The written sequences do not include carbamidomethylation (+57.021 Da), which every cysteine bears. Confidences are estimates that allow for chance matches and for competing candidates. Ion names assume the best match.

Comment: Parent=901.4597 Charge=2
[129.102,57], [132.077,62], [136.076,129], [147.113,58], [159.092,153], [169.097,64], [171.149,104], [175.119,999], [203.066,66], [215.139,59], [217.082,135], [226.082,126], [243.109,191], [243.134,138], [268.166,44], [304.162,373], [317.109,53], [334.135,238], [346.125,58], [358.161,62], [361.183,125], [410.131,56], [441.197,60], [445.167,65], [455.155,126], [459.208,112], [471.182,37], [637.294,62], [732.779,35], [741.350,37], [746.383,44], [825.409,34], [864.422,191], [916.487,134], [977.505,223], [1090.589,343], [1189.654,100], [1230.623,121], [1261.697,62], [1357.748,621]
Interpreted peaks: y1 at 147.113, y6 at 746.383, y8 at 916.487, y10 at 1230.623, b2 at 243.134, b3 at 358.161, b4 at 459.208, y1-H2O at 129.102, b4-H2O at 441.197, a2 at 215.139, imm. W at 159.092
Top candidate: LEDTLWQGLTDFHVK (99%)
Modifications: none
Molecular formula: C83H124N20O25
Error: +0.1 ppm
Share of listed intensity explained: 17%
Measured neutral mass: 1800.905 Da
Stretches of unproven order: L1-E2, W6-Q7, G8-L9, T10-V14

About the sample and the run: Cleaved with trypsin. For these measurements the instrument was Q Exactive.